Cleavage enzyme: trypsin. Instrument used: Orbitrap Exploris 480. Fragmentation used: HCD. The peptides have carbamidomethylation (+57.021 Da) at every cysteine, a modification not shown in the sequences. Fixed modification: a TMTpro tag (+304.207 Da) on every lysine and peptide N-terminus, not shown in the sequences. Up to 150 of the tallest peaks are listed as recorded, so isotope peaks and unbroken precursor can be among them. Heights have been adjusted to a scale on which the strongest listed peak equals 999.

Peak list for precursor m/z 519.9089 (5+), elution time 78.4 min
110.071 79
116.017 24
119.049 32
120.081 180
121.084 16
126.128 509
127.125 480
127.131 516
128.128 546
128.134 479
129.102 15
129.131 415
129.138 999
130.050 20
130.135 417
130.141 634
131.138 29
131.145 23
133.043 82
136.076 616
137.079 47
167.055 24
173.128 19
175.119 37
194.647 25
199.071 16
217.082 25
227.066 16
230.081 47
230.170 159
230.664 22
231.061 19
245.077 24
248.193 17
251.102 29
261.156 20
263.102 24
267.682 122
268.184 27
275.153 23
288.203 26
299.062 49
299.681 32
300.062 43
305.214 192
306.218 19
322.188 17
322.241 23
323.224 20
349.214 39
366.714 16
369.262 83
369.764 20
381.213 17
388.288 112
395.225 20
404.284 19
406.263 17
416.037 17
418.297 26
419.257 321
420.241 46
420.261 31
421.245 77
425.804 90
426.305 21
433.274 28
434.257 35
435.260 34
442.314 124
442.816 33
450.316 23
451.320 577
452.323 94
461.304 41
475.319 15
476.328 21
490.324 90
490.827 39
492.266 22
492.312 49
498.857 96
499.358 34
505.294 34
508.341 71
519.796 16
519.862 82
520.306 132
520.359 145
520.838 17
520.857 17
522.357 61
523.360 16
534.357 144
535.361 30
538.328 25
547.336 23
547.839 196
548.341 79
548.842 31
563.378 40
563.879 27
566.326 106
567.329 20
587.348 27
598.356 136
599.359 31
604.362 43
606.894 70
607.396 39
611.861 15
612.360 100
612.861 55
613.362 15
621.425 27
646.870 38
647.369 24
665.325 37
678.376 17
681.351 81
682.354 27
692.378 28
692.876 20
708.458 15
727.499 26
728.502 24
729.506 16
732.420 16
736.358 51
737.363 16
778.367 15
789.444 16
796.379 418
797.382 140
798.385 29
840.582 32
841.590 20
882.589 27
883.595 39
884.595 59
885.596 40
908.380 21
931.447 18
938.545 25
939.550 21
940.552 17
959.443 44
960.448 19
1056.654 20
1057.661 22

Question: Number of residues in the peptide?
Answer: Peptide length = 11 residues.

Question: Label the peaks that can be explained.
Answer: y1 at 451.320; y2++ at 442.314; y3++ at 498.857; y4++ at 563.378; y5++ at 606.894; b1++ at 369.262; b2++ at 425.804; b3++ at 490.324; b4++ at 547.839; b5++ at 612.360; b6++ at 692.378; Imm-C(cam) at 133.043; tag ion at 305.214; tag reporter at 126.128; tag reporter at 127.125; tag reporter at 127.131; tag reporter at 128.128; tag reporter at 128.134; tag reporter at 129.131; tag reporter at 129.138; tag reporter at 130.135; tag reporter at 130.141; tag reporter at 131.138; tag reporter at 131.145; tag ion M+1 at 306.218; b1++ M+1 at 369.764; b2++ M+1 at 426.305; y2++ M+1 at 442.816; y1 M+1 at 452.323; b3++ M+1 at 490.827; y3++ M+1 at 499.358; b4++ M+1 at 548.341; b4++ M+2 at 548.842; y4++ M+1 at 563.879; y5++ M+1 at 607.396; b5++ M+1 at 612.861; b5++ M+2 at 613.362; b6++ M+1 at 692.876

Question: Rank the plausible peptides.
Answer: KLEDECSELKK - very high, 99%

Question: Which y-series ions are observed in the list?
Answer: y1, y2, y3, y4 and y5.